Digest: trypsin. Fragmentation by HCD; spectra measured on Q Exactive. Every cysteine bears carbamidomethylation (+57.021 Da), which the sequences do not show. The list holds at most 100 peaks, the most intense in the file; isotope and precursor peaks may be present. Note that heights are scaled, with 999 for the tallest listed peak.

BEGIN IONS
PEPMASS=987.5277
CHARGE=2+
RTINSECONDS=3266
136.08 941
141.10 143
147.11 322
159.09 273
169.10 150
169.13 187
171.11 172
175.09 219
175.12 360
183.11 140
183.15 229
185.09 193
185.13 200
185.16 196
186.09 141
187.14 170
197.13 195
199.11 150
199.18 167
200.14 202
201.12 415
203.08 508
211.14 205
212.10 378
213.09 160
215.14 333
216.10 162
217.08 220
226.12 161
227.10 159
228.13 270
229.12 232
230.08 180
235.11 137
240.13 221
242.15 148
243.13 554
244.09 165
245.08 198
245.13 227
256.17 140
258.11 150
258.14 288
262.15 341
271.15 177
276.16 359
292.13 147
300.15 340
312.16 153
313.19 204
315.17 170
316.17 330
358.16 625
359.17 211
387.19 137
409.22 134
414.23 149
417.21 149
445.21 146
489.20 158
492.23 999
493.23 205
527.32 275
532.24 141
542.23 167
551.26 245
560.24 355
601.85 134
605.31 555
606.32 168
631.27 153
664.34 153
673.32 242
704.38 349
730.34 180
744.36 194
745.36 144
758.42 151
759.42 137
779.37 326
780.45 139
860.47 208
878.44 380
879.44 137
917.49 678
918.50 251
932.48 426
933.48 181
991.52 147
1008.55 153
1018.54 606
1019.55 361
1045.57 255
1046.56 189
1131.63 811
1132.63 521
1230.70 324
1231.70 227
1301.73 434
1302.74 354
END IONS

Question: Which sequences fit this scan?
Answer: AMLEDIAVLTGGVVISEEK
Confidence: very high

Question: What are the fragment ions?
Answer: 492.23 = y4, 1131.63 = y11, 917.49 = y9, 358.16 = LED internal, 1018.54 = y10, 605.31 = y5, 1132.63 = y11 isotope, 203.08 = b2, 1301.73 = y13, 1019.55 = y10 isotope, 276.16 = y2, 560.24 = b5, 1302.74 = y13 isotope, 704.38 = y6, 300.15 = DIA internal, 316.17 = b3, 1230.70 = y12, 147.11 = y1, 258.14 = y2-18, 918.50 = y9 isotope, 673.32 = b6, 1231.70 = y12 isotope, 175.09 = a2, 359.17 = LED internal isotope, 860.47 = y8, 493.23 = y4 isotope, 313.19 = GGVV internal, 744.36 = b7, 315.17 = TGGV internal, 606.32 = y5 isotope, 542.23 = b5-18, 216.10 = TGG internal, 489.20 = MLED internal, 417.21 = a4, 445.21 = b4, 745.36 = b7 isotope, 532.24 = a5, 256.17 = GVV internal, 387.19 = y3-18